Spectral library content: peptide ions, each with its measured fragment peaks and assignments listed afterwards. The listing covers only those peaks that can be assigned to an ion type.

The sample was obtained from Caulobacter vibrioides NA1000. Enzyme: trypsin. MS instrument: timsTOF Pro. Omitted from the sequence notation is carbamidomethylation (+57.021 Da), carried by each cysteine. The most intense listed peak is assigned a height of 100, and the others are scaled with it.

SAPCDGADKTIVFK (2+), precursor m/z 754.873
258.090 = 3 PC internal
294.179 = 7 y2
373.119 = 6 PCD internal
393.251 = 3 y3
501.176 = 1 PCDGA internal
531.186 = 1 b5
589.368 = 1 y5-H2O
607.376 = 1 y5
616.200 = 2 PCDGAD internal
627.313 = 1 y11++
666.833 = 3 y12-H2O++
735.477 = 2 y6
745.874 = 3 p-H2O++
921.524 = 1 y8
978.564 = 7 y9
1093.589 = 3 y10
1116.495 = 1 b11
1215.559 = 2 b12
1253.606 = 5 y11
1254.619 = 6 y11 isotope
1350.673 = 100 y12
Confidence: near certain, 99%

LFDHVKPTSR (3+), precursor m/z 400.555
233.165 = 8 a2
237.134 = 6 HV internal
253.092 = 19 DH internal
262.146 = 5 y2
344.207 = 5 y6++
363.200 = 11 y3
442.237 = 6 y4-H2O
443.217 = 15 y4-NH3
460.251 = 100 y4
461.745 = 4 y8-NH3++
470.254 = 5 y8++
480.258 = 3 DHVK internal
499.229 = 7 FDHV internal
534.789 = 7 y9-H2O++
571.318 = 12 y5-NH3
588.345 = 84 y5
687.415 = 76 y6
806.456 = 14 y7-H2O
824.477 = 22 y7
Confidence: near certain, 99%

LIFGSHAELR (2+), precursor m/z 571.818
227.174 = 3 b2
282.119 = 2 GSH internal
288.203 = 5 y2
296.137 = 1 SHA internal
353.158 = 1 GSHA internal
417.246 = 6 y3
429.191 = 2 FGSH internal
488.284 = 16 y4
625.341 = 18 y5
694.365 = 3 y6-H2O
712.372 = 15 y6
751.388 = 1 y7-H2O
752.369 = 2 y7-NH3
769.395 = 44 y7
855.432 = 3 b8
898.450 = 9 y8-H2O
916.463 = 100 y8
1029.549 = 17 y9
1142.633 = 20 p
Confidence: near certain, 99%

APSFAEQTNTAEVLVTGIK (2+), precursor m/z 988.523
314.148 = 1 PSF-H2O internal
317.217 = 1 y3
332.157 = 1 PSF internal
375.205 = 1 a4
403.197 = 4 b4
418.264 = 5 y4
474.233 = 7 b5
517.335 = 2 y5
603.273 = 7 b6
630.417 = 1 y6
678.377 = 2 y13-H2O++
729.486 = 4 y7
804.385 = 1 a8
832.380 = 3 b8
952.999 = 3 y18++
1030.608 = 1 y10
1247.552 = 1 b12
1502.811 = 2 y14
1976.031 = 100 p
Confidence: near certain, 99%

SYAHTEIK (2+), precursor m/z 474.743
223.107 = 50 a2
239.112 = 18 HT internal
251.098 = 5 b2
260.194 = 25 y2
340.688 = 18 y6-H2O++
349.697 = 21 y6++
368.156 = 8 HTE internal
371.228 = 18 y3-H2O
389.241 = 10 y3
431.226 = 35 y7++
465.735 = 6 p-H2O++
472.281 = 9 y4-H2O
481.241 = 23 HTEI internal
490.288 = 74 y4
560.243 = 27 b5
609.335 = 7 y5-H2O
627.346 = 62 y5
661.298 = 15 a6
671.276 = 17 b6-H2O
689.289 = 34 b6
698.385 = 100 y6
784.358 = 4 b7-H2O
802.382 = 7 b7
861.441 = 9 y7
948.479 = 41 p
Confidence: near certain, 99%